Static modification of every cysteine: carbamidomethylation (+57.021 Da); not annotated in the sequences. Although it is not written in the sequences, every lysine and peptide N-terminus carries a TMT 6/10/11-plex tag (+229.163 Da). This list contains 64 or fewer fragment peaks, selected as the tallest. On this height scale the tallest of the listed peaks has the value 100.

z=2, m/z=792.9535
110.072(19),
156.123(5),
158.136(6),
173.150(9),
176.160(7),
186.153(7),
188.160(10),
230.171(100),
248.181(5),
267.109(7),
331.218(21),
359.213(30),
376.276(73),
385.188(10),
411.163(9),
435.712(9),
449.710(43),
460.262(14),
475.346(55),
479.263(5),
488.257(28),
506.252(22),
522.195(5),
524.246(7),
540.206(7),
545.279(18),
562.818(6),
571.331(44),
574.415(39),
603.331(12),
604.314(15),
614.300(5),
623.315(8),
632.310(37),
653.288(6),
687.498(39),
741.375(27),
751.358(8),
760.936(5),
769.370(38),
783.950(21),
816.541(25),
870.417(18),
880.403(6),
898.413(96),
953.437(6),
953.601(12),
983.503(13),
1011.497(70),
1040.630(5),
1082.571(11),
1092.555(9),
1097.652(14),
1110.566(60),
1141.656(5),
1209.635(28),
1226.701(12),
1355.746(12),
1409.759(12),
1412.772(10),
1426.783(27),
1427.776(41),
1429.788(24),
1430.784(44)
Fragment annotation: [(230.17, "intact tag"), (898.41, "b6"), (376.28, "y1"), (1011.50, "b7"), (1110.57, "b8"), (475.35, "y2"), (449.71, "b6++"), (574.42, "y3"), (687.50, "y4"), (769.37, "b5"), (632.31, "b4"), (359.21, "b1"), (488.26, "b2"), (1209.64, "b9"), (741.38, "a5"), (816.54, "y5"), (506.25, "b7++"), (783.95, "precursor-H2O++"), (331.22, "a1"), (110.07, "H immonium"), (870.42, "a6"), (545.28, "b3"), (604.31, "a4"), (1097.65, "y8"), (460.26, "a2"), (983.50, "a7"), (953.60, "y6"), (1226.70, "y9"), (1082.57, "a8"), (385.19, "b5++"), (411.16, "int(EGSH)"), (1092.56, "b8-H2O"), (751.36, "b5-H2O"), (267.11, "int(HE)"), (880.40, "b6-H2O"), (614.30, "b4-H2O"), (1040.63, "y7"), (479.26, "int(HELV)")]
Ranked matches:
- EEGSHELVVK (0.99)
Monoisotopic mass: 1583.8925 Da
Explained intensity: 76%
Bonds covered: 9 of 9
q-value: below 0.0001
Precursor neutral mass: 1583.892 Da
Residues whose order the peaks leave open: none

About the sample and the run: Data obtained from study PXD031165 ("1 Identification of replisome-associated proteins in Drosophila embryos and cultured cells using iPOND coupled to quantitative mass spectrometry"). Biological source: Drosophila melanogaster. Sample conditions: extract: iPOND streptavidin pull-down of EdU-labelled nascent chromatin; multiplexed conditions: EdU pulse and thymidine chase replicates. The sample was digested using trypsin. Precursors were fragmented using HCD.